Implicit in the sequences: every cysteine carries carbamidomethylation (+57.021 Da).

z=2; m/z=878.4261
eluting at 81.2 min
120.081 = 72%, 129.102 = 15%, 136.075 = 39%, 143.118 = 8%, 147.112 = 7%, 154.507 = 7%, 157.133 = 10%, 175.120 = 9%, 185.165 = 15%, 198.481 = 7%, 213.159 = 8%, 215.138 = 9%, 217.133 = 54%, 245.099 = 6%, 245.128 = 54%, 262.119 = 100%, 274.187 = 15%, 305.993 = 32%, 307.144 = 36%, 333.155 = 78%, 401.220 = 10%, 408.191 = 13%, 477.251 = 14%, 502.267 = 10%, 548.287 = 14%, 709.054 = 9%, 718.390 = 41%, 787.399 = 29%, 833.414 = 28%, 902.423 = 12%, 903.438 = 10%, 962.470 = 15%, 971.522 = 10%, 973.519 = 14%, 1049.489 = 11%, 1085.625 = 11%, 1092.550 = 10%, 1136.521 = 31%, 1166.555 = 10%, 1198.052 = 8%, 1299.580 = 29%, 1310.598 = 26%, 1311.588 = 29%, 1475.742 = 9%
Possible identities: {"FNALGSGFEDGLAGLCK": "firm, 99%"}
Theoretical neutral mass: 1754.8298 Da
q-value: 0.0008
Protein match: Tellurium resistance protein terD3 (terD3, Q187B0)
Location: 170-186
Neutral mass: 1754.838 Da
Residues the ladder does not order: F1-N2, G5-S6, G7-F8, G11-L12, G14-L15
Peaks accounted for:
* 120.081 = Imm-F
* 129.102 = y1-H2O
* 147.112 = y1
* 262.119 = b2
* 307.144 = y2
* 333.155 = b3
* 477.251 = y4
* 548.287 = y5
* 718.390 = y7
* 833.414 = y8
* 962.470 = y9
* 1166.555 = y11
* 1310.598 = y13

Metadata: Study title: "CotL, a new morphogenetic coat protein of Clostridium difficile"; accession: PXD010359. Species sampled: Clostridioides difficile 630. The peptides result from digestion with trypsin. Data were collected with HCD fragmentation on Q Exactive HF.